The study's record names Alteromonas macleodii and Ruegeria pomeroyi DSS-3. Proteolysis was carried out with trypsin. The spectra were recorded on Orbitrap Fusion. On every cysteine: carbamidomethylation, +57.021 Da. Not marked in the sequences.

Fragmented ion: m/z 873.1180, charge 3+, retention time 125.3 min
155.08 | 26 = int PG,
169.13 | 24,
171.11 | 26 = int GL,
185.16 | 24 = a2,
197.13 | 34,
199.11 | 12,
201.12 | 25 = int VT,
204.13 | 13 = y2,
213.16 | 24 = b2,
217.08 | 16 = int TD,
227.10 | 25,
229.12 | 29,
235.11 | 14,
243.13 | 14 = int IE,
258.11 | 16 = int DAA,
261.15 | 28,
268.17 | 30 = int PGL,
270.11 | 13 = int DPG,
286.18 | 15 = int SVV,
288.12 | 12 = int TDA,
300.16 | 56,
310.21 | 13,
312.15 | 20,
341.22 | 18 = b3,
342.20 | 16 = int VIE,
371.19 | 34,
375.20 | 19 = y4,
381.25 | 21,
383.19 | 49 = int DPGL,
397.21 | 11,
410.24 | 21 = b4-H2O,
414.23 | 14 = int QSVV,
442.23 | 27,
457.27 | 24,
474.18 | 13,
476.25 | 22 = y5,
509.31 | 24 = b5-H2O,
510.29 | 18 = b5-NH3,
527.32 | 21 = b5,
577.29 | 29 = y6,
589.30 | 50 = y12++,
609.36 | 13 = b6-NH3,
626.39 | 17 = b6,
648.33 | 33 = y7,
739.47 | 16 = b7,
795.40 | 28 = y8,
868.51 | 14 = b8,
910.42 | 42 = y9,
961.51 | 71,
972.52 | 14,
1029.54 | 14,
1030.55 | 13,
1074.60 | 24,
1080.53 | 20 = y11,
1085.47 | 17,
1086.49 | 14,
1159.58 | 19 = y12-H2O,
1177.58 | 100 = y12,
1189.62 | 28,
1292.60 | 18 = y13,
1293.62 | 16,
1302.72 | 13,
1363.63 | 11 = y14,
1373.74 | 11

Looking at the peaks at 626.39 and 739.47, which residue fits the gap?
The observed gap, 113.08, agrees with the residue mass of leucine or isoleucine (L/I), 113.08.

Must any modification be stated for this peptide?
Negative.

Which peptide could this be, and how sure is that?
VLQSVVIEVTDAADPGLDFATTGNGK (99%)
Likely interfering peptide: DLAAALDLPEGVYQLR [z=2] - b2 229.12, b3 300.16, b4 371.19, b5 442.23, y8 961.51, y9 1074.60, y10 1189.62, y12 1373.74